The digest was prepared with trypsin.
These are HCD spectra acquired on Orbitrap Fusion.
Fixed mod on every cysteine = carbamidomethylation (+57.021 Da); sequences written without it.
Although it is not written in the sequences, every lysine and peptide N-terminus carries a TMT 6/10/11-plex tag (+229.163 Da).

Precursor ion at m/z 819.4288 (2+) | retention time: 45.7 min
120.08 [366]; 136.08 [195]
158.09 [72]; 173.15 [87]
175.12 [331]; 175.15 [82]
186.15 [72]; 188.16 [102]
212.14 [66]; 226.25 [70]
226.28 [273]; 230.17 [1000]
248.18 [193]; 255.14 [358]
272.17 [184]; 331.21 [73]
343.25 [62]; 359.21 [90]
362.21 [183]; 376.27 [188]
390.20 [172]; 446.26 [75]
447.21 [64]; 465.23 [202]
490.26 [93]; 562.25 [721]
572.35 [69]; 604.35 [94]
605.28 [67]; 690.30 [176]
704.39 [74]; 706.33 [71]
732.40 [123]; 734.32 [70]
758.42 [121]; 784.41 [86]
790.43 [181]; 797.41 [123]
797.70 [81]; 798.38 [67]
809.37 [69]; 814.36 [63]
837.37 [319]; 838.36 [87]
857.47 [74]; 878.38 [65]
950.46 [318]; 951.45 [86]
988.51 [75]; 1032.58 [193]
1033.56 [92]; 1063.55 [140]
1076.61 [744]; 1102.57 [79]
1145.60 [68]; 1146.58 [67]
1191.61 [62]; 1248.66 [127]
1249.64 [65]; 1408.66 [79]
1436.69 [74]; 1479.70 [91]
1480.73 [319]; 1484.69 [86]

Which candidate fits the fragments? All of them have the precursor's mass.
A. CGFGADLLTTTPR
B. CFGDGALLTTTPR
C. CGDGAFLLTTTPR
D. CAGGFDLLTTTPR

C; CGDGAFLLTTTPR. b and y ions that find a matching peak: 8 for A, 7 for B, 10 for C and 7 for D.

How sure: 0.99
Fragment assignments: 120.08: imm(F) | 158.09: y1-NH3 | 175.12: y1 | 230.17: cleaved tag | 255.14: y2-NH3 | 272.17: y2 | 362.21: a1 | 390.20: b1 | 562.25: b3 | 690.30: b5 | 837.37: b6 | 950.46: b7 | 1063.55: b8 | 1076.61: y10 | 1146.58: b9-H2O | 1248.66: y12